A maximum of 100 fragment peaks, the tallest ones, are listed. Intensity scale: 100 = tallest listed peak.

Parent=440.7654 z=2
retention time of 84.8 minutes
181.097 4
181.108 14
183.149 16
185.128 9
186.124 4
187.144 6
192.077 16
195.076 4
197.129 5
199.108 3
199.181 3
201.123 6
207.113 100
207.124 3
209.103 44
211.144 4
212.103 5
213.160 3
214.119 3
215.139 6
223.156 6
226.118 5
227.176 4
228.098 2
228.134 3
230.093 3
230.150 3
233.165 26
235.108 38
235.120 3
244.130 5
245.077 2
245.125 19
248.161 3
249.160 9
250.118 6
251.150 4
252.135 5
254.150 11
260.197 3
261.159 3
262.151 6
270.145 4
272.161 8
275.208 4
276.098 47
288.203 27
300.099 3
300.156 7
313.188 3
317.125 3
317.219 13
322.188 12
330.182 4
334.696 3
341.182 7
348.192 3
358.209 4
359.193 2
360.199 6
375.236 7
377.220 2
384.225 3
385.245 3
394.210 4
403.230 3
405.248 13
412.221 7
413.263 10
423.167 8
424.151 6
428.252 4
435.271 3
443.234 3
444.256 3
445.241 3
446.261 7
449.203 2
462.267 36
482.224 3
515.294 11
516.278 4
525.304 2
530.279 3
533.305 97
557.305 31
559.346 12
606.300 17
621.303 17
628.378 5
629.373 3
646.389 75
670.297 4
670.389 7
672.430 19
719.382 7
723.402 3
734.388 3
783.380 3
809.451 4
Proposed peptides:
1. AHILEGLK (high)
Modifications: none
Formula: C40H69N11O11
Calculated monoisotopic mass: 879.5178 Da
Precursor mass error: -1.8 ppm
Share of listed intensity explained: 14%
Organism: Chlorobaculum tepidum
Order not shown by the fragments: L7-K8
Interpreted peaks: 181.108: a2, 209.103: b2, 260.197: y2, 317.219: y3, 322.188: b3, 405.248: y7²⁺, 428.252: y4-H2O, 435.271: b4, 446.261: y4, 559.346: y5, 672.430: y6

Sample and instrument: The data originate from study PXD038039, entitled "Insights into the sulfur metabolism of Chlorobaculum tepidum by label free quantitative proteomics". Origin (species): Chlorobaculum tepidum TLS. The sample: material: whole cell lysate; time: 40 hours post incubation. Enzyme: trypsin. Tandem mass spectra were obtained by HCD.